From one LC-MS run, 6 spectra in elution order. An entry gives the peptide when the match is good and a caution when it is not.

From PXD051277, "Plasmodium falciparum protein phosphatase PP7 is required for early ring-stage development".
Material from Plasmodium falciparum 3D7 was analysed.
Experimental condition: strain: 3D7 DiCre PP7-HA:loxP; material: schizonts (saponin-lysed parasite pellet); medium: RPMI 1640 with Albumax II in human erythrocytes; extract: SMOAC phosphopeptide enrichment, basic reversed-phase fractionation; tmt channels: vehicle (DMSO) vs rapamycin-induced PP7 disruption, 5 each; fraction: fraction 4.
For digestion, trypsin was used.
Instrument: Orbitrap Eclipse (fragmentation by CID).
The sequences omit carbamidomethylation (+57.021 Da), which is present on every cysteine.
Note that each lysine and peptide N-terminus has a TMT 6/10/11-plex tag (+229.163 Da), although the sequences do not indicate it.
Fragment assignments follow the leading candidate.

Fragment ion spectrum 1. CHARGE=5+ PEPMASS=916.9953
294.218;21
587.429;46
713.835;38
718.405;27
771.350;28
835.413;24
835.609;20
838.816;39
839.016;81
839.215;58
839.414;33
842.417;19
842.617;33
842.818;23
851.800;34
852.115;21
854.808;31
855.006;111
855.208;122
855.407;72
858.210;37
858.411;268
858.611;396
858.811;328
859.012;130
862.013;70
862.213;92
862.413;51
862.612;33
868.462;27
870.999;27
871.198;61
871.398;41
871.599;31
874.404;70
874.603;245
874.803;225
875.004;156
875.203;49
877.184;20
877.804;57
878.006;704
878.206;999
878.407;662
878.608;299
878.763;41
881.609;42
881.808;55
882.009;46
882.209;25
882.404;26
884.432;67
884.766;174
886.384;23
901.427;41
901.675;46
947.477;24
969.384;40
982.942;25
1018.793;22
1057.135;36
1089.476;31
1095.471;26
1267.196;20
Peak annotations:
718.405	y4
947.477	y6 +ND
713.835	y10^2
771.350	y11^2 +D
969.384	y14^2 +S[+79.9663]ND
587.429	b1 +K
294.218	b1^2
Possible sequences:
- KPS[+79.9663]S[+79.9663]S[+79.9663]LDDYTHKEIDS[+79.9663]NDDNNNHNDNNNK, 0.15
- KPS[+79.9663]S[+79.9663]SLDDYT[+79.9663]HKEIDS[+79.9663]NDDNNNHNDNNNK, 0.05
- KPS[+79.9663]SS[+79.9663]LDDYT[+79.9663]HKEIDS[+79.9663]NDDNNNHNDNNNK, 0.05
- KPSS[+79.9663]S[+79.9663]LDDYT[+79.9663]HKEIDS[+79.9663]NDDNNNHNDNNNK, 0.05
- anything else, 0.70
The peaks do not settle the modification site.

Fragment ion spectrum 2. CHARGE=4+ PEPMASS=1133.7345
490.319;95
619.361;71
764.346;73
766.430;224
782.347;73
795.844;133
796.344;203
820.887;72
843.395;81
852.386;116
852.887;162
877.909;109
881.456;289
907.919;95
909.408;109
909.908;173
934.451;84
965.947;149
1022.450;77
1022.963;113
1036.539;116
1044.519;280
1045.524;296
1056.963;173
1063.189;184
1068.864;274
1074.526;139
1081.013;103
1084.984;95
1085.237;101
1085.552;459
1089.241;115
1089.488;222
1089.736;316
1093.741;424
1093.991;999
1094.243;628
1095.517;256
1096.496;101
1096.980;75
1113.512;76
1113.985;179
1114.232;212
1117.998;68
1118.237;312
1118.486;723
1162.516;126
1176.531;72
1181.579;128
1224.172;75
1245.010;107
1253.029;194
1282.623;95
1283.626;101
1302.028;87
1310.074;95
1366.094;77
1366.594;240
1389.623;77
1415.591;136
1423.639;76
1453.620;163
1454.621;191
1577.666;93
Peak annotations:
490.319	y2 +NK
619.361	y3 +E
766.430	y4 +F
881.456	y5 +D
1044.519	y6 +Y
1181.579	y7 +H
1282.623	y8 +T
1453.620	b10
795.844	b11^2 +H
852.386	b12^2 +I
909.408	b13^2 +N
965.947	b14^2 +I
1022.963	b15^2 +N
1113.985	y16-H3PO4^2
1366.094	y20-H3PO4^2
843.395	b5-H2O
1389.623	b10-CH4SO
796.344	b11^2 13C
852.887	b12^2 13C
909.908	b13^2 13C
1045.524	y6 13C
1283.626	y8 13C
1366.594	y20-H3PO4^2 13C
1454.621	b10 13C
Possible sequences:
- QQM[+15.9949]NNANEYDHININYDS[+79.9663]NDECLETHYDFENK, 0.80
- QQM[+15.9949]NNANEYDHININY[+79.9663]DSNDECLETHYDFENK, 0.05
- anything else, 0.15
The peaks do not settle the modification site.

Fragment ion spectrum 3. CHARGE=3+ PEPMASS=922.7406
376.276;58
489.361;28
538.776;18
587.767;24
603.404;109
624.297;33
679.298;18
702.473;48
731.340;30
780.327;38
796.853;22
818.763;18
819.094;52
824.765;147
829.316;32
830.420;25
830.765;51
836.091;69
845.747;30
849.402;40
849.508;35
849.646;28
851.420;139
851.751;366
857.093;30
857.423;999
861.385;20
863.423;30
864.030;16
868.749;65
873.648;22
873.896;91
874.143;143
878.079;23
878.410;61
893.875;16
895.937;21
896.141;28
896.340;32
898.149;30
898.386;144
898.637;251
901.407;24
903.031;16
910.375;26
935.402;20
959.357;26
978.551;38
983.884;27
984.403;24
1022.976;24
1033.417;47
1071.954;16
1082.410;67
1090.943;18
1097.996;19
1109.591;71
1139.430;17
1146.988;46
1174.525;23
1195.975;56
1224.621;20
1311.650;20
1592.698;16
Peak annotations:
376.276	y1 +K
489.361	y2 +L
603.404	y3 +N
702.473	y4 +V
849.508	y5 +M[+15.9949]
978.551	y6 +E
1109.591	y7 +M
1224.621	y8 +D
1311.650	y9 +S
1592.698	y11 +S[+79.9663]N
796.853	y11^2
1071.954	y15^2
624.297	b3 +S[+79.9663]NI
1174.525	b7
587.767	b7^2
829.316	b11^2
959.357	b13^2 +ME
1082.410	b15^2 +M[+15.9949]V
1139.430	b16^2 +N
1195.975	b17^2 +L
901.407	y13-H2O^2
1022.976	y15-H3PO4^2
538.776	b7-H3PO4^2
679.298	b9-H3PO4^2
780.327	b11-H3PO4^2
910.375	b13-H3PO4^2
983.884	b14-H3PO4^2
1033.417	b15-H3PO4^2
1146.988	b17-H3PO4^2
Possible sequences:
- S[+79.9663]NIS[+79.9663]RNIS[+79.9663]NSDMEM[+15.9949]VNLK, 0.90
PTMs: phosphorylation on S1, phosphorylation on S4, phosphorylation on S8 and oxidation on M14 | Elemental formula: C98[13C]8H185N28[15N]2O45P3S2 | Cleavages seen: 11 of 17

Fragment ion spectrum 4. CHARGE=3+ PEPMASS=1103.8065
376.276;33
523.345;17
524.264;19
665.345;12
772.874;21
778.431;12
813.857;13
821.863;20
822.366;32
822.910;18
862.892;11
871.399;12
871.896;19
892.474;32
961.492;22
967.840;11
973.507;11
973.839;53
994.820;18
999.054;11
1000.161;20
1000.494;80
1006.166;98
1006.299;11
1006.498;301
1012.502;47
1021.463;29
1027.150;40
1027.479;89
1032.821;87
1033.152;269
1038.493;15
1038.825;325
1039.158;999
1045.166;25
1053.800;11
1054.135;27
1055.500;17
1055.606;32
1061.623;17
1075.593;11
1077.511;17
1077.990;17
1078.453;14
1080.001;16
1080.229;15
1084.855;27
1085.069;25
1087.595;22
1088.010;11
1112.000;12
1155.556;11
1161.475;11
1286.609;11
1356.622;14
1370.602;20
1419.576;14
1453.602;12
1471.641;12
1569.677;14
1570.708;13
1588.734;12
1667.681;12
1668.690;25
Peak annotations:
376.276	y1 +K
523.345	y2 +F
524.264	y6^2
821.863	y11^2
871.399	y12^2 +V
665.345	b4
778.431	b5 +L
892.474	b6 +N
1286.609	b9 +S[+79.9663]LN
1453.602	b10 +S[+79.9663]
1667.681	b12 +DV
772.874	y11-H3PO4^2
862.892	y12-NH3^2
961.492	b7-H3PO4
822.366	y11^2 13C
871.896	y12^2 13C
1668.690	b12 13C
Possible sequences:
- SYNALNS[+79.9663]LNS[+79.9663]DVS[+79.9663]NNSIS[+79.9663]RNSFK, 0.20
- SYNALNS[+79.9663]LNS[+79.9663]DVS[+79.9663]NNSISRNS[+79.9663]FK, 0.20
- SYNALNS[+79.9663]LNS[+79.9663]DVSNNS[+79.9663]IS[+79.9663]RNSFK, 0.15
- SYNALNS[+79.9663]LNS[+79.9663]DVSNNS[+79.9663]ISRNS[+79.9663]FK, 0.15
- anything else, 0.30
The peaks do not settle the modification site.

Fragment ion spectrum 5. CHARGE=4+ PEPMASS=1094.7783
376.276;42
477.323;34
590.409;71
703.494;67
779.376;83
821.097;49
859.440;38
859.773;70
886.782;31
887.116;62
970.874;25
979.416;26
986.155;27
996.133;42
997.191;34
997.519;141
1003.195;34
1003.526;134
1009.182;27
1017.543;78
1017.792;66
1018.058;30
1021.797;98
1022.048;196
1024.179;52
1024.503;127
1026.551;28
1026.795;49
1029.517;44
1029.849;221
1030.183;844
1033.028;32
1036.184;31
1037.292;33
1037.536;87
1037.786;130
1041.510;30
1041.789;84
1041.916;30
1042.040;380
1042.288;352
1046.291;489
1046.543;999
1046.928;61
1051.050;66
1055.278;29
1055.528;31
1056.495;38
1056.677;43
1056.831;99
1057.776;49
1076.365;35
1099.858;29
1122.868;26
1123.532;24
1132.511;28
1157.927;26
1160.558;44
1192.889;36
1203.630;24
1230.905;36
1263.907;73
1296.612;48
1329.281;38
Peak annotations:
376.276	y1 +K
477.323	y2 +T
590.409	y3 +L
703.494	y4 +I
779.376	b11^2
Possible sequences:
- STYENVAERYDTELT[+79.9663]TKDTNNS[+79.9663]IES[+79.9663]IILTK, 0.15
- STYENVAERYDTELTT[+79.9663]KDTNNS[+79.9663]IES[+79.9663]IILTK, 0.15
- STYENVAERYDTELT[+79.9663]TKDT[+79.9663]NNSIES[+79.9663]IILTK, 0.05
- STYENVAERYDTELTT[+79.9663]KDT[+79.9663]NNSIES[+79.9663]IILTK, 0.05
- anything else, 0.60
The peaks do not settle the modification site.

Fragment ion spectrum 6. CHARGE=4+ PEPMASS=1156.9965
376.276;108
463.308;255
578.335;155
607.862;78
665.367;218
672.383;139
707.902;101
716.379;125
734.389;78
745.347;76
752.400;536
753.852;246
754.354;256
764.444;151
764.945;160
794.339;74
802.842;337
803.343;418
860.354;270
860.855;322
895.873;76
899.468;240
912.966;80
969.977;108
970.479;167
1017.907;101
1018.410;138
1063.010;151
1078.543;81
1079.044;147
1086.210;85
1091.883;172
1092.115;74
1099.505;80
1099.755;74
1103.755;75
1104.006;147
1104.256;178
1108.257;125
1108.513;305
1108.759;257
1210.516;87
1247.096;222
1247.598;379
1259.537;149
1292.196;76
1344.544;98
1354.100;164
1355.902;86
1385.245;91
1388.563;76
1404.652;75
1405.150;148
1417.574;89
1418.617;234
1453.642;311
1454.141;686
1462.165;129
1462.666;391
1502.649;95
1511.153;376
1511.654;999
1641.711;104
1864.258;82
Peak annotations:
376.276	y1 +K
463.308	y2 +S
578.335	y3 +D
665.367	y4 +S
752.400	y5 +S
899.468	y6 +F
802.842	y11^2
860.354	y12^2 +D
895.873	y13^2 +A
1017.907	y15^2 +DE
607.862	b7^2
672.383	b8^2 +E
707.902	b9^2 +A
764.444	b10^2 +L
969.977	b13^2 +T[+79.9663]DD
1063.010	b15^2 +GE
1453.642	b22^2
1511.153	b23^2 +D
734.389	y5-H2O
753.852	y11-H3PO4^2
1078.543	b16-H3PO4^2
1247.096	b19-H3PO4^2
1404.652	b22-H3PO4^2
1462.165	b23-H3PO4^2
1502.649	b23-NH3^2
754.354	y11-H3PO4^2 13C
764.945	b10^2 13C
803.343	y11^2 13C
860.855	y12^2 13C
970.479	b13^2 13C
1018.410	y15^2 13C
1079.044	b16-H3PO4^2 13C
1247.598	b19-H3PO4^2 13C
1405.150	b22-H3PO4^2 13C
1454.141	b22^2 13C
1462.666	b23-H3PO4^2 13C
1511.654	b23^2 13C
Possible sequences:
- LKDEGNVEALT[+79.9663]DDGEEGS[+79.9663]IDEADPYS[+79.9663]DYFSSDSK, 0.80
- LKDEGNVEALT[+79.9663]DDGEEGS[+79.9663]IDEADPYSDY[+79.9663]FSSDSK, 0.15
The peaks do not settle the modification site.